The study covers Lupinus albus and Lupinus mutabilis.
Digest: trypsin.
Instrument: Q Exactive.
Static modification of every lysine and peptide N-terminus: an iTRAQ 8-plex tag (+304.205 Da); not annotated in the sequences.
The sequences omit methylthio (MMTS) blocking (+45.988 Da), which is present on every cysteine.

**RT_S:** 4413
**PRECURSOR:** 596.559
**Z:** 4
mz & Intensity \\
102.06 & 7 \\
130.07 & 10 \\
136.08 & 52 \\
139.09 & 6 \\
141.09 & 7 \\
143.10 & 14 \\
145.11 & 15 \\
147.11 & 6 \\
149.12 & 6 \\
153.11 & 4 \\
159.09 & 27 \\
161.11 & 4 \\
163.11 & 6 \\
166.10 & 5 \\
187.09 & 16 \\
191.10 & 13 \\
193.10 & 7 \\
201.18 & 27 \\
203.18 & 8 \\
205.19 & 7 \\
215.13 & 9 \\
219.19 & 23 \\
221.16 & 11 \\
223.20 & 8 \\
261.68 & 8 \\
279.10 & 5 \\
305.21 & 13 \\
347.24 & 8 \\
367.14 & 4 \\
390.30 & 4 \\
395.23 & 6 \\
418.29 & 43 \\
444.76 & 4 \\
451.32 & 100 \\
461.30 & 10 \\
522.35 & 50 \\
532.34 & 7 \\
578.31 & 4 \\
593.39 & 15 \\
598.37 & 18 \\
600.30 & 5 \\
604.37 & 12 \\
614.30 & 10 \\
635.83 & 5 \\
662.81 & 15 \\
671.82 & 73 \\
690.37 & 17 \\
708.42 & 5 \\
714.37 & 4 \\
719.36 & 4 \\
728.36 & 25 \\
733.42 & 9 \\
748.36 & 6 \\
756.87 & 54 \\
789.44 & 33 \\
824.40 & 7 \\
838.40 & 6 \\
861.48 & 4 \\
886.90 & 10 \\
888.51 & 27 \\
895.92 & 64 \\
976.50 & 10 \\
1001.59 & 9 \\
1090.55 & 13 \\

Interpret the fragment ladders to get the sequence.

The neutral mass of the precursor (m/z 596.559, 4+) is 2382.207 Da.

y series, read from the C-terminus, starting from water plus a proton (19.018):
y1 451.32: +432.30 = K(+304.21)
y2 522.35: +71.03 = A
y3 593.39: +71.04 = A
y4 708.42: +115.03 = D
Delta (MH+ - last y): 1674.79 = an unassigned stretch

b ions, from the N-terminus, starting at a proton (1.007):
b1 418.29: +417.28 = L/I with the terminal +304.21
b2 604.37: +186.08 = W
b3 733.42: +129.05 = E
b4 861.48: +128.06 = Q
b5 976.50: +115.02 = D
b6 1090.55: +114.05 = N

Between the cleavages of b 1090.55 and y 708.42, by the precursor mass: 585.25 = an unassigned stretch

Putting the steps together: LWEQDN[gap 585.25]DAAK. This is not a full sequence. Mass does not tell L from I, so L stands for either.

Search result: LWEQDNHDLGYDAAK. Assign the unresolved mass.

- HDLGY: calculated 585.255, observed 585.25
Total: 2382.207 Da calculated, 2382.207 Da from the precursor.

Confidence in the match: very strong, 99%
Annotation: 159.09: imm(W); 261.68: y2^2+; 305.21: cleaved tag; 390.30: a1; 418.29: b1; 451.32: y1; 522.35: y2; 593.39: y3; 604.37: b2; 614.30: b7^2+; 662.81: b8-H2O^2+; 671.82: b8^2+; 708.42: y4; 719.36: b9-H2O^2+; 728.36: b9^2+; 733.42: b3; 748.36: b10-NH3^2+; 756.87: b10^2+; 838.40: b11^2+; 861.48: b4; 895.92: b12^2+; 976.50: b5; 1090.55: b6